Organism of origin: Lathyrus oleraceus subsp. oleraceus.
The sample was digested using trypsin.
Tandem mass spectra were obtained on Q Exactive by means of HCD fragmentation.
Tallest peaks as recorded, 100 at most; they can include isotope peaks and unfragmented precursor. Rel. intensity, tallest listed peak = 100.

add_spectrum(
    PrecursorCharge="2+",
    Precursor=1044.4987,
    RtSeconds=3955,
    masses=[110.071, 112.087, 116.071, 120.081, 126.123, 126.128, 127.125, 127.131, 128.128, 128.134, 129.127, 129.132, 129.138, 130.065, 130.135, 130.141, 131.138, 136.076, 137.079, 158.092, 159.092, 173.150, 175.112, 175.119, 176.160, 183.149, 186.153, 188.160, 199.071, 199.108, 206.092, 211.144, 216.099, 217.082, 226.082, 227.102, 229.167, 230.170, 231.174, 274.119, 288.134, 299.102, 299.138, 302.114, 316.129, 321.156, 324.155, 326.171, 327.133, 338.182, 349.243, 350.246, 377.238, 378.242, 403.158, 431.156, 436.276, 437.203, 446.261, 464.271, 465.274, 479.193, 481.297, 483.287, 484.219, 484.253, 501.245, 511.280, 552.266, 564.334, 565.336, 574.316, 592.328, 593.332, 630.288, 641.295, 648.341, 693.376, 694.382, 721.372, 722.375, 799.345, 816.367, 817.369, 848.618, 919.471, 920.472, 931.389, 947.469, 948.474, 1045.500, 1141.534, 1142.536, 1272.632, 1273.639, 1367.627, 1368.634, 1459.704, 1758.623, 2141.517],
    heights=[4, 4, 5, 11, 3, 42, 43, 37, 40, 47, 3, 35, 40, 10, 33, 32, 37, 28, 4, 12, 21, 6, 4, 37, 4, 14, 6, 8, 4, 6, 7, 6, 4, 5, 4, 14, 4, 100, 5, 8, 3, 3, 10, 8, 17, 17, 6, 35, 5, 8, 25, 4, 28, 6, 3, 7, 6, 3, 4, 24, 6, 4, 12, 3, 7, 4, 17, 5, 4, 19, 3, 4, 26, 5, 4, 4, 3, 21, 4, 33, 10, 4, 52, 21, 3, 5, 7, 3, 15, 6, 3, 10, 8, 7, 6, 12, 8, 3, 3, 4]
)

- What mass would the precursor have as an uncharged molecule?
  By the relation M = (m/z − 1.00728) × 2, M is 2086.983 Da.

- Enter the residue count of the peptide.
  It contains 14 residues.

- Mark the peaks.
    112.087 R-NH3 immonium
  120.081 F immonium
  126.123 reporter ion
  126.128 reporter ion
  127.125 reporter ion
  127.131 reporter ion
  128.128 reporter ion
  128.134 reporter ion
  129.127 reporter ion
  129.132 reporter ion
  129.138 reporter ion
  130.135 reporter ion
  130.141 reporter ion
  131.138 reporter ion
  136.076 Y immonium
  137.079 Y immonium iso1
  158.092 y1-NH3
  159.092 W immonium
  175.119 y1
  183.149 internal PI-CO
  199.108 internal EP-CO
  211.144 internal PI
  216.099 internal SQ
  227.102 internal EP
  230.170 tag ion
  231.174 tag ion iso1
  274.119 internal DW-CO
  288.134 internal WE-CO
  299.138 internal YY-CO
  302.114 internal DW
  316.129 internal WE
  321.156 y2-NH3
  324.155 internal PEP
  326.171 internal PID
  327.133 internal YY
  338.182 y2
  349.243 a1
  350.246 a1 iso1
  377.238 b1
  378.242 b1 iso1
  431.156 internal DWE
  436.276 a2
  446.261 b2-H2O
  464.271 b2
  465.274 b2 iso1
  479.193 internal WEY
  484.219 y3-NH3
  501.245 y3
  552.266 internal PEPID
  564.334 a3
  565.336 a3 iso1
  574.316 b3-H2O
  592.328 b3
  593.332 b3 iso1
  630.288 y4
  641.295 internal PIDWE
  693.376 a4
  694.382 a4 iso1
  721.372 b4
  722.375 b4 iso1
  799.345 y5-NH3
  816.367 y5
  817.369 y5 iso1
  919.471 a6
  931.389 y6
  947.469 b6
  948.474 b6 iso1
  1141.534 y8
  1142.536 y8 iso1
  1272.632 b9
  1273.639 b9 iso1
  1367.627 y10
  1368.634 y10 iso1

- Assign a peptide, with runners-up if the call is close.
  [TMT6plex]-FSQEPEPIDWEYYR [99%]

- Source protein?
  ATP synthase subunit d, mitochondrial (KIW84_065019, A0A9D4WBT4, Pisum sativum), residues 55 to 68; number of other genes with the same peptide: 3.